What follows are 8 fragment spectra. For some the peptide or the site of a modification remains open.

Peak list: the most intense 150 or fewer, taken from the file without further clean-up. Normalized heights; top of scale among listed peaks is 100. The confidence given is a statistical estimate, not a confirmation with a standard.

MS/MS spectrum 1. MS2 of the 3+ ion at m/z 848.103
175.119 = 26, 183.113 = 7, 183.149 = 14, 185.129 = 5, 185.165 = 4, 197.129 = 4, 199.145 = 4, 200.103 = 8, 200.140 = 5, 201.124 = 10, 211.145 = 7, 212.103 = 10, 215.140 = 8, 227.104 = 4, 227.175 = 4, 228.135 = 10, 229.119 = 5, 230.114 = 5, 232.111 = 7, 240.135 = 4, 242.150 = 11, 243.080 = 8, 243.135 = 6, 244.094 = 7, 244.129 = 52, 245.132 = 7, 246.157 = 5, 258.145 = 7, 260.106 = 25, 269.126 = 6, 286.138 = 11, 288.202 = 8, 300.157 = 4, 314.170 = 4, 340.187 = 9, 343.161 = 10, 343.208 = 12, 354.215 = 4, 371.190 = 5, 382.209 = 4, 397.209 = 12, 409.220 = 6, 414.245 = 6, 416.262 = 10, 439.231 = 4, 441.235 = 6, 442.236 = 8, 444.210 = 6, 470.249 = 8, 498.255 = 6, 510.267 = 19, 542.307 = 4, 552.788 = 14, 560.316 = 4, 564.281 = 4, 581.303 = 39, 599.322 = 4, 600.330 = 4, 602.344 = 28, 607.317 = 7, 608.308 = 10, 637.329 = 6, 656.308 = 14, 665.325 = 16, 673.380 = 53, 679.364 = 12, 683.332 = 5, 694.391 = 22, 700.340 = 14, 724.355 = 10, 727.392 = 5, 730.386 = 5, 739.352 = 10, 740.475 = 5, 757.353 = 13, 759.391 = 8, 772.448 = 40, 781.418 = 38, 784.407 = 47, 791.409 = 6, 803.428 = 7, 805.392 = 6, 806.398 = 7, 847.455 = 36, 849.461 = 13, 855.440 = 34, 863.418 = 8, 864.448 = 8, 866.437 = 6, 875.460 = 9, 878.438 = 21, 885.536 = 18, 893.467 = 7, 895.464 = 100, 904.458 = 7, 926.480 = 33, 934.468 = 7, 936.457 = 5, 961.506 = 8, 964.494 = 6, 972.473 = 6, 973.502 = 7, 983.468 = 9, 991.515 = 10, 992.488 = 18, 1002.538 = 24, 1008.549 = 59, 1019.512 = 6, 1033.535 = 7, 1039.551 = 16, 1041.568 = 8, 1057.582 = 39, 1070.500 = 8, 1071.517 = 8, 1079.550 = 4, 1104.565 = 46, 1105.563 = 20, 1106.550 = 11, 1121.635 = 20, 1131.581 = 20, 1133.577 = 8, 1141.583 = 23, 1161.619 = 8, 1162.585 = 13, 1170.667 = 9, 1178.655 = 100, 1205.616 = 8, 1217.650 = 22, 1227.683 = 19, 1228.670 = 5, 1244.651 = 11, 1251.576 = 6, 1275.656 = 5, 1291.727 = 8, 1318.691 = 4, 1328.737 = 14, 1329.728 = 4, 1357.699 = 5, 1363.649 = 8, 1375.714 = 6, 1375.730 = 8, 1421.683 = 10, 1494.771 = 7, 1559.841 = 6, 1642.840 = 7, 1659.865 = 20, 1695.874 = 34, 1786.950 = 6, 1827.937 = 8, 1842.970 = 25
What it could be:
  VC[Carbamidomethyl]PIE[Carbamidomethyl]TPEGPNIGLINSLATYAR | moderate, 75%
Fragment annotation: 175.12 [y1] | 232.11 [a2] | 246.16 [y2] | 260.11 [b2] | 269.13 [internal-GPN] | 382.21 [y7-H2O 2+] | 397.21 [internal-PIE[Carbamidomethyl]] | 409.22 [y3] | 439.23 [y8-H2O 2+] | 470.25 [b4] | 498.26 [internal-PIE[Carbamidomethyl]T] | 510.27 [y4] | 564.28 [y5-NH3] | 581.30 [y5] | 608.31 [internal-PEGPNI] | 656.31 [b5] | 694.39 [y6] | 724.36 [internal-PIE[Carbamidomethyl]TPE] | 739.35 [b6-H2O] | 757.35 [b6] | 781.42 [y7] | 878.44 [y8-NH3] | 893.47 [y17 2+] | 895.46 [y8] | 983.47 [b8] | 991.52 [y9-NH3] | 1008.55 [y9] | 1121.64 [y10] | 1133.58 [y21-NH3 2+] | 1161.62 [y11-NH3] | 1178.66 [y11] | 1251.58 [b11] | 1291.73 [y12] | 1421.68 [b13] | 1559.84 [y15]

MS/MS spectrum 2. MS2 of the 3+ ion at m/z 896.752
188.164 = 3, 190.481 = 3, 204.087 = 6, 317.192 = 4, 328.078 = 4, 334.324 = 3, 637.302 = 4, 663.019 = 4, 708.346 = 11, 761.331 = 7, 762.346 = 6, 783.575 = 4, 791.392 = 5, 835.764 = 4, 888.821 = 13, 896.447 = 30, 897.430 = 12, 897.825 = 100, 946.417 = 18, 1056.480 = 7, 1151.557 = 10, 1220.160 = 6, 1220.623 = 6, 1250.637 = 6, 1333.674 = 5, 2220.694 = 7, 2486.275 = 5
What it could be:
  EAVAGAHLVSTDVWASM[Oxidation]GQEDEAAAR isolated at M+1 | low, 55%
Fragment annotation: 317.19 [y3] | 761.33 [y7] | 946.42 [y9] | 1151.56 [b12] | 1250.64 [b13]

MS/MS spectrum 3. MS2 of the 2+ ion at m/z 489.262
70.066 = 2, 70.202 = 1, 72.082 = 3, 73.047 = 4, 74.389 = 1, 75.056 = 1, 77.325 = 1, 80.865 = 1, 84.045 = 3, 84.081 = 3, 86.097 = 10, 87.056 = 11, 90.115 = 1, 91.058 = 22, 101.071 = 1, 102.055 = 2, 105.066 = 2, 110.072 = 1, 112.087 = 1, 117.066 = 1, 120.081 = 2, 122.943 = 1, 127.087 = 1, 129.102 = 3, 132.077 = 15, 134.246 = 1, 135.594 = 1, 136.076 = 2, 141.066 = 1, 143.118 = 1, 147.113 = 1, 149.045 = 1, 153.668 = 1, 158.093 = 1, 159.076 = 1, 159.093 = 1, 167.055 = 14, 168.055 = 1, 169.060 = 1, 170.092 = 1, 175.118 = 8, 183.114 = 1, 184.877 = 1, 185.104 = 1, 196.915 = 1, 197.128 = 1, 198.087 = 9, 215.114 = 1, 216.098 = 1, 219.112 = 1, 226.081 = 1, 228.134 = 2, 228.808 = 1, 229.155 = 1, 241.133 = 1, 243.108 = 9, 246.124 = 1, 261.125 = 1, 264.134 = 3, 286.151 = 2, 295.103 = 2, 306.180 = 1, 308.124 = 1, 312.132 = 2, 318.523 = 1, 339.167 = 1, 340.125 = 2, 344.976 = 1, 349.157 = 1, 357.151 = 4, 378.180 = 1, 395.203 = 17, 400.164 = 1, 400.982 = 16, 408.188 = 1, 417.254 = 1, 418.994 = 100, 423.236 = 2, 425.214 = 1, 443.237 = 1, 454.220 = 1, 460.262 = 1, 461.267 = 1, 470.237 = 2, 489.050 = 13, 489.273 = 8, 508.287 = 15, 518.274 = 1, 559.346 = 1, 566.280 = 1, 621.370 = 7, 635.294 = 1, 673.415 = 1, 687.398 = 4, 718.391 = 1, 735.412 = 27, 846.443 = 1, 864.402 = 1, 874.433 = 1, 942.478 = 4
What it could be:
  [Carbamidomethyl]-GQNLLGYR | moderate, 70%
Fragment annotation: 84.05 [imm Q-NH3] | 86.10 [imm L/I] | 87.06 [a1] | 101.07 [imm Q] | 112.09 [imm R-NH3] | 136.08 [imm Y] | 158.09 [y1-NH3] | 175.12 [y1] | 215.11 [a2] | 226.08 [b2-NH3] | 243.11 [b2] | 340.13 [b3-NH3] | 357.15 [b3] | 378.18 [y3-NH3] | 395.20 [y3] | 470.24 [b4] | 508.29 [y4] | 621.37 [y5] | 718.39 [y6-NH3] | 735.41 [y6] | 846.44 [y7-NH3]

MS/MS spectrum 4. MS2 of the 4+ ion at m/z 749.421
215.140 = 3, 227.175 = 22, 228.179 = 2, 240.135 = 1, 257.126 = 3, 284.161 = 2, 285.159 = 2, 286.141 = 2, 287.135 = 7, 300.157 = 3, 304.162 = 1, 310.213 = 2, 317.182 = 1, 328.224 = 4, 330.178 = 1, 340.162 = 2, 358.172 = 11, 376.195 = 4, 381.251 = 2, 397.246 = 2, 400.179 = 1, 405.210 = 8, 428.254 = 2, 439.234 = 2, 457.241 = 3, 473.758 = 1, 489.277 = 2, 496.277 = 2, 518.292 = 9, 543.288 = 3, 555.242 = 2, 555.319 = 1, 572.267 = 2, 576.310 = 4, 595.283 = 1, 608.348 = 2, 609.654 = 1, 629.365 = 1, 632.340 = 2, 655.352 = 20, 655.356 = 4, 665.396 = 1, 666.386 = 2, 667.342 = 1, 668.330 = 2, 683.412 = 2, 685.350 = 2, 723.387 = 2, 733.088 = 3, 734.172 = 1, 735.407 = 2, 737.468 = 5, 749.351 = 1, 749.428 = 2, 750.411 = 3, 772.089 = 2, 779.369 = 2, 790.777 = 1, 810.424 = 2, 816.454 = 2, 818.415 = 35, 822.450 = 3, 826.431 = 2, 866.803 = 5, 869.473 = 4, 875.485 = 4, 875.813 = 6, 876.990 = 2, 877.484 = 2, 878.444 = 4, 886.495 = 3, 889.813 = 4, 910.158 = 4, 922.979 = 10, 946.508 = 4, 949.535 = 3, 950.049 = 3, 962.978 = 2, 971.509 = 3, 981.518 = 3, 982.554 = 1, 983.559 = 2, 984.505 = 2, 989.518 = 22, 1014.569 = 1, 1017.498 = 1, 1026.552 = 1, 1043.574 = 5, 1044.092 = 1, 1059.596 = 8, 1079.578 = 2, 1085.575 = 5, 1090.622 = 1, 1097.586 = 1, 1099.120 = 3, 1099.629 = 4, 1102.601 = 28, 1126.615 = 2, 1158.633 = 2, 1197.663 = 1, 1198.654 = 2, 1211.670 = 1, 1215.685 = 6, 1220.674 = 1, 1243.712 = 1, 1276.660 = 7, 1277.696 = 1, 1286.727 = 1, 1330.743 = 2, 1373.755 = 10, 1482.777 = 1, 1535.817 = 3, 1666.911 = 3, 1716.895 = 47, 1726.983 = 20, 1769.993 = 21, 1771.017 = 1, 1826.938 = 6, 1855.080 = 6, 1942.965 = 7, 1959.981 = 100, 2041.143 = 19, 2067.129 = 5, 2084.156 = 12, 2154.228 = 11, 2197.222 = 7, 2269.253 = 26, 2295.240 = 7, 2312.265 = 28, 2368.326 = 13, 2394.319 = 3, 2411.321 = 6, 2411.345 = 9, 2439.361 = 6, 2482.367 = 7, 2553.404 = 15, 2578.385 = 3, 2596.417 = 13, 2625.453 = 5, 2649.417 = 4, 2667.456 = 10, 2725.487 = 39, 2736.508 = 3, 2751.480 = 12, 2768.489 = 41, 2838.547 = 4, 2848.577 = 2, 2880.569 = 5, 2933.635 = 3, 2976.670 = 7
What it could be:
  ILTANAVDLGEKPSVLSAILK[Carbamyl]YHLTER | high, 90%
PTMs: carbamylation on K21
Backbone bonds with an ion: 20 of 26
Order not shown by the fragments: G10-E11, P13-L16, E26-R27
Fragment annotation: 215.14 [internal-LT] | 227.18 [b2] | 228.18 [b2 isotope] | 257.13 [internal-ANA] | 284.16 [internal-PSV] | 286.14 [internal-AVD] | 287.14 [y2-NH3] | 300.16 [internal-LGE] | 304.16 [y2] | 310.21 [b3-H2O] | 328.22 [b3] | 358.17 [internal-TANA] | 381.25 [b4-H2O] | 397.25 [internal-PSVL] | 405.21 [y3] | 518.29 [y4] | 543.29 [y8-NH3 2+] | 608.35 [y9 2+] | 655.35 [y5] | 665.40 [b7-H2O] | 666.39 [b7-NH3] | 683.41 [b7] | 733.09 [y19 3+] | 735.41 [y12-NH3 2+] | 818.42 [y6] | 876.99 [y15-NH3 2+] | 889.81 [y24 3+] | 971.51 [y7-H2O] | 989.52 [y7] | 1079.58 [b11-H2O] | 1085.58 [y8-NH3] | 1097.59 [b11] | 1099.12 [y19 2+] | 1099.63 [y19 2+ isotope] | 1102.60 [y8] | 1197.66 [y9-H2O] | 1198.65 [y9-NH3] | 1215.69 [y9] | 1286.73 [y10] | 1373.76 [y11] | 1769.99 [y15] | 2067.13 [y18-NH3] | 2084.16 [y18] | 2197.22 [y19] | 2295.24 [y20-NH3] | 2312.27 [y20] | 2394.32 [y21-NH3] | 2411.32 [y21] | 2482.37 [y22] | 2578.39 [y23-H2O] | 2596.42 [y23] | 2649.42 [y24-H2O] | 2667.46 [y24] | 2751.48 [y25-NH3] | 2768.49 [y25]

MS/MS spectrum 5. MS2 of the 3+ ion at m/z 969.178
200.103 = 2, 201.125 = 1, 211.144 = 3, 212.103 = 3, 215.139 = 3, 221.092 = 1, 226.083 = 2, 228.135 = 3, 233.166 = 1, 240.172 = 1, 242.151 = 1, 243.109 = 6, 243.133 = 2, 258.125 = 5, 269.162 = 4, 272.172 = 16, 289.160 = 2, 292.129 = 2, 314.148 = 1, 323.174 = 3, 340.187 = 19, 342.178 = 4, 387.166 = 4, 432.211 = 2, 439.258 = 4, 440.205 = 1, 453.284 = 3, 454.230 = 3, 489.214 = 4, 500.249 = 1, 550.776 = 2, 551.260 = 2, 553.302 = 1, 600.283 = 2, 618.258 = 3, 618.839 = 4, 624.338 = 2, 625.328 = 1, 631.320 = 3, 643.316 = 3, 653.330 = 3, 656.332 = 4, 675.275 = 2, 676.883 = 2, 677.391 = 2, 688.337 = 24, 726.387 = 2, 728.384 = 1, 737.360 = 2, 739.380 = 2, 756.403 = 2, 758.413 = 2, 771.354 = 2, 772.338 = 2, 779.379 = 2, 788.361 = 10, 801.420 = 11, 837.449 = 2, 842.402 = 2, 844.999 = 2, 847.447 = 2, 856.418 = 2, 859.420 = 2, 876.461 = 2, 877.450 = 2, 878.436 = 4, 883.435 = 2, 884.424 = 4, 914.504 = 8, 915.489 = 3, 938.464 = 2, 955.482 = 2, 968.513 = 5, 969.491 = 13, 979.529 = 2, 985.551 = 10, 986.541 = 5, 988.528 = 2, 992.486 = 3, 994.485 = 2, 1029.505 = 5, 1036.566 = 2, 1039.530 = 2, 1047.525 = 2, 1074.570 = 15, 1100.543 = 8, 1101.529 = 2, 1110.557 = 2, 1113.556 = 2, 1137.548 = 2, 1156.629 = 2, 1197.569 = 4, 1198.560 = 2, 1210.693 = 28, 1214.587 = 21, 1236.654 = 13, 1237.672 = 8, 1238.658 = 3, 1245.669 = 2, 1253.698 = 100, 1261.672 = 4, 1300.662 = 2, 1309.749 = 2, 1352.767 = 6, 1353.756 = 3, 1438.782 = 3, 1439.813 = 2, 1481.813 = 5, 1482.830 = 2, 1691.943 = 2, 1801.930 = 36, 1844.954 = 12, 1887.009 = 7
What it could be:
  NQVM[Oxidation]EGLLQANPIEVPK[Carbamyl]ALIGNEVNR | high, 90%
PTMs: oxidation on M4 and carbamylation on K17
Backbone bonds with an ion: 18 of 25
Order not shown by the fragments: N1-Q2, L8-Q9, P12-I13, P16-K17, N22-V24, N25-R26
Fragment annotation: 200.10 [internal-QA] | 211.14 [internal-PI] | 212.10 [internal-NP] | 215.14 [internal-IE-CO] | 226.08 [b2-NH3] | 228.14 [internal-QV] | 242.15 [internal-LQ] | 243.11 [b2] | 243.13 [internal-IE] | 269.16 [internal-PK[Carbamyl]] | 289.16 [y2] | 314.15 [internal-QAN] | 340.19 [internal-PIE] | 342.18 [b3] | 439.26 [internal-PIEV] | 453.28 [internal-PK[Carbamyl]AL] | 454.23 [internal-NPIE] | 489.21 [b4] | 500.25 [y4-NH3] | 618.26 [b5] | 618.84 [y11-NH3 2+] | 631.32 [y5] | 675.28 [b6] | 676.88 [y12 2+] | 677.39 [y12 2+ isotope] | 688.34 [y6] | 788.36 [b7] | 801.42 [y7] | 837.45 [b8-CH4SO] | 883.44 [b8-H2O] | 884.42 [b8-NH3] | 914.50 [y8] | 985.55 [y9] | 1029.51 [b9] | 1100.54 [b10] | 1197.57 [b11-NH3] | 1214.59 [b11] | 1253.70 [y11] | 1300.66 [b24-NH3 2+] | 1352.77 [y12] | 1481.81 [y13] | 1691.94 [y15]

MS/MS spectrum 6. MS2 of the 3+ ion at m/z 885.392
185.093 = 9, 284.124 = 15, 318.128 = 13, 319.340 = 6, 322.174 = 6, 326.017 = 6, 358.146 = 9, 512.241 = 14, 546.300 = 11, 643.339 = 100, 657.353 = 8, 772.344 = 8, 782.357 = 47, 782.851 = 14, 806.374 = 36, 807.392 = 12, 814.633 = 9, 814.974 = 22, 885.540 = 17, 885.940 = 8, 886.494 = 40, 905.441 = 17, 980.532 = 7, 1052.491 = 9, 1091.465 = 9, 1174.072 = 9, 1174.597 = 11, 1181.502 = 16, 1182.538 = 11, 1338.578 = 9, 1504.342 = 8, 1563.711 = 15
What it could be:
  TTDVTGNC[Carbamidomethyl]ELPEGVEM[Oxidation]VM[Dioxidation]PGDNIK | low, 40%
Fragment annotation: 185.09 [b2-H2O] | 284.12 [internal-PEG] | 318.13 [b3] | 322.17 [y6 2+] | 643.34 [y6] | 782.36 [y14 2+] | 806.37 [y7] | 905.44 [y8] | 1052.49 [y9] | 1091.47 [b10] | 1181.50 [y10] | 1563.71 [y14]

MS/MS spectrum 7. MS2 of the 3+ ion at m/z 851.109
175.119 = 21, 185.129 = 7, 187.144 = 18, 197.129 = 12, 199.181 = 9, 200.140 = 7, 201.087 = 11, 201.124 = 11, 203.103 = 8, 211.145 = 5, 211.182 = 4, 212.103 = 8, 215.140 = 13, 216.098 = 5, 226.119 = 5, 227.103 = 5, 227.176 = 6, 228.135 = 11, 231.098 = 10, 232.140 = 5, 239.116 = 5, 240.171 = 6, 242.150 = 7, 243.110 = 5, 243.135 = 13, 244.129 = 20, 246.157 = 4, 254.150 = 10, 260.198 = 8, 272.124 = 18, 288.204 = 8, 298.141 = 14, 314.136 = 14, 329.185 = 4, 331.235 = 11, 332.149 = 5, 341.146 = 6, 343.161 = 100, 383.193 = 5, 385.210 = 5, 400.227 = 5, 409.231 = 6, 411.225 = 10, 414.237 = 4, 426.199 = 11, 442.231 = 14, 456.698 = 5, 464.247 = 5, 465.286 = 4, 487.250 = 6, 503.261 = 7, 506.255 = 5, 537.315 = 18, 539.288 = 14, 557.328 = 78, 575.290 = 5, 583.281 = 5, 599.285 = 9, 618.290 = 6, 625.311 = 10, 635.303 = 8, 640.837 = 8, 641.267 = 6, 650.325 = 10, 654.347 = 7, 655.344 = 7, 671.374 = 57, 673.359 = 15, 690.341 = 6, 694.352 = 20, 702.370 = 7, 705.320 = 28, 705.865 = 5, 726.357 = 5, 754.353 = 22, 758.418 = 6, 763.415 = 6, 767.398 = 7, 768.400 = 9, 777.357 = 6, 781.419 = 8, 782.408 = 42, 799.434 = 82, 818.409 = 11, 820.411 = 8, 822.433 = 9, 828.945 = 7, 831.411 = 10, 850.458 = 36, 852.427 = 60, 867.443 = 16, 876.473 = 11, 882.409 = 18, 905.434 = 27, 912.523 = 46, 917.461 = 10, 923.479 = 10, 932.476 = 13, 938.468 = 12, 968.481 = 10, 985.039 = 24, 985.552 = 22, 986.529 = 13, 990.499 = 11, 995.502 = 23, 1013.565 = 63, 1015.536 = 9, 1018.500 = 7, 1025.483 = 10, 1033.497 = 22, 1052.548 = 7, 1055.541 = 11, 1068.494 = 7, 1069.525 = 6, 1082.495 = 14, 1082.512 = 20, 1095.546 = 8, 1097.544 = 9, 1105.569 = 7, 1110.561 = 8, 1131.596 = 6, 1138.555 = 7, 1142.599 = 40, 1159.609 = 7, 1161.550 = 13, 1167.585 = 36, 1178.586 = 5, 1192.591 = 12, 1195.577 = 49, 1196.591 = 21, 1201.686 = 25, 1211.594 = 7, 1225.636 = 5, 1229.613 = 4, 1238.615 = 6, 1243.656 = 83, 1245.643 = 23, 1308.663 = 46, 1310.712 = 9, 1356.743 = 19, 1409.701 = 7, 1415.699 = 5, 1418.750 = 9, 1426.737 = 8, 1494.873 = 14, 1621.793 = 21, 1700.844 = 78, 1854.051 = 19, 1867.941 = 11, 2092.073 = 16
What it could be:
  [Carbamidomethyl]-GIDVLEM[Oxidation]HNLLTETIQNPEALK | low, 60%
  GID[Carbamidomethyl]VLEM[Oxidation]HNLLTETIQNPEALK | very low, 5%
Positional isomers that this scan does not fully resolve.
Fragment annotation, assuming the first: 185.13 [internal-AL] | 187.14 [internal-LT-CO] | 197.13 [internal-LT-H2O] | 199.18 [internal-LL-CO] | 200.14 [a2] | 201.09 [internal-EA] | 203.10 [internal-TE-CO] | 212.10 [internal-NP] | 215.14 [internal-LT] | 227.10 [internal-PE] | 227.18 [internal-LL] | 228.14 [b2] | 231.10 [internal-TE] | 242.15 [internal-IQ] | 243.11 [internal-QN] | 243.14 [internal-LE] | 260.20 [y2] | 298.14 [internal-PEA] | 314.14 [internal-TET-H2O] | 331.24 [y3] | 332.15 [internal-TET] | 341.15 [internal-NPE] | 343.16 [b3] | 411.23 [internal-PEAL] | 414.24 [a4] | 442.23 [b4] | 557.33 [y5] | 654.35 [y6-NH3] | 671.37 [y6] | 767.40 [b7-CH4SO] | 781.42 [y7-H2O] | 782.41 [y7-NH3] | 799.43 [y7] | 820.41 [b14 2+] | 912.52 [y8] | 932.48 [b16-NH3 2+] | 990.50 [y17-NH3 2+] | 1013.57 [y9] | 1018.50 [b9-CH4SO] | 1055.54 [y18 2+] | 1082.50 [b9] | 1142.60 [y10] | 1167.59 [a10] | 1195.58 [b10] | 1196.59 [b10 isotope] | 1225.64 [y11-H2O] | 1243.66 [y11] | 1308.66 [b11] | 1356.74 [y12] | 1409.70 [b12] | 1621.79 [b14-H2O] | 1867.94 [y16]

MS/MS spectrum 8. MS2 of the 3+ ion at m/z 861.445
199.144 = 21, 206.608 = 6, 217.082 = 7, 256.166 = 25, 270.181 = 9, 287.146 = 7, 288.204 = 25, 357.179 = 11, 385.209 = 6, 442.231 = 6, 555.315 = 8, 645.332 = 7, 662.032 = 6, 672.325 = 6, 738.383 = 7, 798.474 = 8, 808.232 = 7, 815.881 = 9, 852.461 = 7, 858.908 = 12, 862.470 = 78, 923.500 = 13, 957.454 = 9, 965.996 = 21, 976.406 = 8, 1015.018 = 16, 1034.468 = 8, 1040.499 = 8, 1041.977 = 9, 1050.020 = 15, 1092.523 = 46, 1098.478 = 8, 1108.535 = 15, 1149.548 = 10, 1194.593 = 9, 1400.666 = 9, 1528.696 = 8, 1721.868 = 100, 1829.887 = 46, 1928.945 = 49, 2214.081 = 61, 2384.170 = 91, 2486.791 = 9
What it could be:
  VVGIDAVVLSTQH[Carbamidomethyl]NPEVSYNDLR | low, 55%
  VVGIDAVVLSTQHNPEVSYND[Carbamidomethyl]LR | very low, 10%
  VVGIDAVVLSTQHNPE[Carbamidomethyl]VSYNDLR | very low, 5%
Positional isomers that this scan does not fully resolve.
Fragment annotation, assuming the first: 199.14 [b2] | 256.17 [b3] | 270.18 [internal-VGI] | 288.20 [y2] | 357.18 [internal-GIDA] | 385.21 [internal-VGID] | 555.32 [b6] | 858.91 [y14 2+] | 1050.02 [y18 2+] | 1092.52 [y9] | 1400.67 [y11] | 1528.70 [y12] | 1829.89 [y15] | 1928.95 [y16] | 2214.08 [y19] | 2384.17 [y21]

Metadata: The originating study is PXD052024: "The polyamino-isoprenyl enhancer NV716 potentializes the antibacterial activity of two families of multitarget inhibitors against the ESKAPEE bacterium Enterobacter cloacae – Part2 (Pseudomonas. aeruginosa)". Source organism: Pseudomonas aeruginosa BWHPSA046. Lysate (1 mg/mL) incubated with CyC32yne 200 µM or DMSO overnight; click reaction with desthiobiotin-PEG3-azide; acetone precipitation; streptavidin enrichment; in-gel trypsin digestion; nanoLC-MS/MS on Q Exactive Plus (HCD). Enzymatic digestion was performed using trypsin. The instrument was Q Exactive Plus. Peaks come from MaxQuant's processed lists, in which most multiply charged fragments are given as 1+.